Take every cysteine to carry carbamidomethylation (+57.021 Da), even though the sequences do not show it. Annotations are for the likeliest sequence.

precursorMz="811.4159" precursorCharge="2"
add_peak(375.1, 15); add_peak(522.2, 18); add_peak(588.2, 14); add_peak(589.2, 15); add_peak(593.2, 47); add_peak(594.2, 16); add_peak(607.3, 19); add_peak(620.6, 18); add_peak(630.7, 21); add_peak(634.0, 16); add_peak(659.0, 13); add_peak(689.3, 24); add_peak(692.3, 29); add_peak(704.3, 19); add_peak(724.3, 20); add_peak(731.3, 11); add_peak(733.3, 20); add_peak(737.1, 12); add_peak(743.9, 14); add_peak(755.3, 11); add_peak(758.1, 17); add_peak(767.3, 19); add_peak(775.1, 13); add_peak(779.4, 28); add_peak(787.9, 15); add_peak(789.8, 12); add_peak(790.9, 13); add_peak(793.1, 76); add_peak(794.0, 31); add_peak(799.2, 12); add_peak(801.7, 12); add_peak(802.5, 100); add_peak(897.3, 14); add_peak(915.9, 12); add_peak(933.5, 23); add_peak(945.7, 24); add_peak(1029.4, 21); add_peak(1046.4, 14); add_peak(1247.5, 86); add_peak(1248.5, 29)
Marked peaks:
522.2	y4+
593.2	y5+ +A
692.3	y6+ +V
933.5	y8+ +QL
1046.4	y9+ +L
1247.5	y12+ +GGS
733.3	y13++ +W[+31.9898]
375.1	b3+ +VGW[+31.9898]
689.3	b7+
1029.4	b10+ +QLV
802.5	prec-H2O++
594.2	y5+ iso1
1248.5	y12+ iso1
Assignment: VGW[+31.9898]GGSLQLVADM[+15.9949]IK
Confidence: fairly confident
Modifications: dioxidation on W3 and oxidation on M13 | Calculated monoisotopic mass: 1620.8181 Da | Precursor mass error: -0.6 ppm | Bonds covered: 7 of 14 | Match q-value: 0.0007 | Neutral mass: 1620.817 Da | Residues the ladder does not order: V1-G2, G4-S6, Q8-L9, D12-K15

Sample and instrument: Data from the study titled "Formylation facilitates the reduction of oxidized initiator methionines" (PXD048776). Taxon: Escherichia coli. Experimental condition: method: C18 nanoLC, Orbitrap Fusion Lumos, positive mode, DDA CID. The peptides result from digestion with trypsin. Fragmentation technique: CID. Fragment m/z values are accurate only to about 0.5.